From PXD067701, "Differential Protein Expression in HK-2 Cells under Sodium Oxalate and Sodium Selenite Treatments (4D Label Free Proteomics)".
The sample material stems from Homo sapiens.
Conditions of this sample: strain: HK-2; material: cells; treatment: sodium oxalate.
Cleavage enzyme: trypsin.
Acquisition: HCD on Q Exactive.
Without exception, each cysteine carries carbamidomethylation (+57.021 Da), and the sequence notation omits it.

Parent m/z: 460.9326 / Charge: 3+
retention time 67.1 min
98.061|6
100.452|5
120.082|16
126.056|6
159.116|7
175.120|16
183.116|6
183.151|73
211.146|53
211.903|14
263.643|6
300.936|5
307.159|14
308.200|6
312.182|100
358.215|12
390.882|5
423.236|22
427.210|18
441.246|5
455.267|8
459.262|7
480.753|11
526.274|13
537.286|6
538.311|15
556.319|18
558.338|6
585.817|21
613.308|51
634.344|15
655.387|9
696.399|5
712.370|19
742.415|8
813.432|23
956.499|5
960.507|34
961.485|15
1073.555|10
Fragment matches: y1 = 175.120 | y2 = 312.182 | y3 = 427.210 | y4 = 526.274 | y4++ = 263.643 | y5 = 613.308 | y5++ = 307.159 | y6 = 712.370 | y7 = 813.432 | y8 = 960.507 | y8++ = 480.753 | y9 = 1073.555 | y9++ = 537.286 | y10++ = 585.817 | y10+++ = 390.882 | y11++ = 634.344 | y11+++ = 423.236 | b2 = 211.146 | b3 = 308.200 | a2 = 183.151 | int. PLF = 358.215 | int. PPLF = 455.267 | int. PLFT = 459.262 | int. PPLFT = 556.319 | int. PPLFTV = 655.387 | imm F = 120.082
Rank 1: IPPLFTVSVDHR
Confidence: 0.99
Not ruled out: n/a
Monoisotopic mass: 1379.7561 Da
Error: +14.3 ppm
Residues the ladder does not order: none